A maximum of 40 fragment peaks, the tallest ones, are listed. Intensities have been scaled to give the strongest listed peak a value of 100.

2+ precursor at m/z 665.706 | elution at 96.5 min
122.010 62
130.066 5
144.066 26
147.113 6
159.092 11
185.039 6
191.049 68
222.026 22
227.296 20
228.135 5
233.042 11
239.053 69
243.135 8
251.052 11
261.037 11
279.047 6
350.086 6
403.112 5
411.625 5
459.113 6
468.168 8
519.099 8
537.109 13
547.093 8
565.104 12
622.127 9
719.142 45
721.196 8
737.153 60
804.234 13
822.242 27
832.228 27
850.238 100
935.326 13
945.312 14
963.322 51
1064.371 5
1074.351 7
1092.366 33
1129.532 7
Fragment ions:
239.053  y2 +C(mmts)A
279.047  b2 +EC(mmts)
565.104  b4 +C(mmts)H
622.127  b5 +G
737.153  b6 +D
850.238  b7 +L
963.322  b8 +L
1092.366  b9 +E
350.086  y3-H2O
261.037  b2-H2O
547.093  b4-H2O
719.142  b6-H2O
832.228  b7-H2O
945.312  b8-H2O
1074.351  b9-H2O
251.052  a2
537.109  a4
822.242  a7
935.326  a8
1064.371  a9
243.135  internal-LE
459.113  internal-C(mmts)HGD
Best hit: EC(mmts)C(mmts)HGDLLEC(mmts)A (confidence 0.99)
PTMs: methylthio (MMTS) blocking on C2, methylthio (MMTS) blocking on C3 and methylthio (MMTS) blocking on C10 | Calculated mass: 1329.3990 Da | Cleavages seen: 7 of 10 | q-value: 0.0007 | Cleavage: one end was not made by the enzyme

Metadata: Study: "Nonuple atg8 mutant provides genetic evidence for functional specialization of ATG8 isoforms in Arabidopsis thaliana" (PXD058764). The sample comes from Arabidopsis thaliana. Sample details: strain: Col-0; material: seedlings, 7-day-old; extract: streptavidin pull-down of biotinylated proteins, on-bead trypsin digest. Enzyme used for proteolysis: trypsin. MS/MS on Orbitrap Exploris 480, fragmentation by HCD.